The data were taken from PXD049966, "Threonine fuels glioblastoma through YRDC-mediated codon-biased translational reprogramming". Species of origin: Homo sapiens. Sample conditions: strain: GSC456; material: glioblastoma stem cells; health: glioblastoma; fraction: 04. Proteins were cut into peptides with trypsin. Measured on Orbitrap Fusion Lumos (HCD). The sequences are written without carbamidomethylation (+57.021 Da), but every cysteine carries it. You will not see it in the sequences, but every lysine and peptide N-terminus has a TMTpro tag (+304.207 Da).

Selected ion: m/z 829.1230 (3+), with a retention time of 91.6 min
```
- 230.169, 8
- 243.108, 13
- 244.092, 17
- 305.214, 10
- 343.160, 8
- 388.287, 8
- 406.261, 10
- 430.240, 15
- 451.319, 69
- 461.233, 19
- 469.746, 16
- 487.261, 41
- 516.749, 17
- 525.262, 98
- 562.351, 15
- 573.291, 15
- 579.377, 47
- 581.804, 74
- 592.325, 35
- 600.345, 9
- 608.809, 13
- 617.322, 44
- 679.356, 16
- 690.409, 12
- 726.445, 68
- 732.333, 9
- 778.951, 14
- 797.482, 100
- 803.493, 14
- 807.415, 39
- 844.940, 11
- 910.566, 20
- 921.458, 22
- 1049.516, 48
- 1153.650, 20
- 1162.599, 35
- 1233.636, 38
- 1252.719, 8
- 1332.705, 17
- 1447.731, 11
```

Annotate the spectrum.
* 451.319 = y1
* 579.377 = y2
* 726.445 = y3
* 797.482 = y4
* 910.566 = y5
* 1153.650 = y7
* 1252.719 = y8
* 406.261 = b1
* 592.325 = b3
* 679.356 = b4
* 807.415 = b5
* 921.458 = b6
* 1049.516 = b7
* 1162.599 = b8
* 1233.636 = b9
* 1332.705 = b10
* 1447.731 = b11
* 562.351 = y2-NH3
* 243.108 = QN internal
* 244.092 = DQ internal
* 343.160 = VDQ internal
* 305.214 = intact tag

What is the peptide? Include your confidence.
1. TGESQNQLAVDQIAFQK, probability 0.99

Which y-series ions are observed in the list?
y1, y2, y3, y4, y5, y7 and y8.

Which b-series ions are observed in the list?
b1, b3, b4, b5, b6, b7, b8, b9, b10 and b11.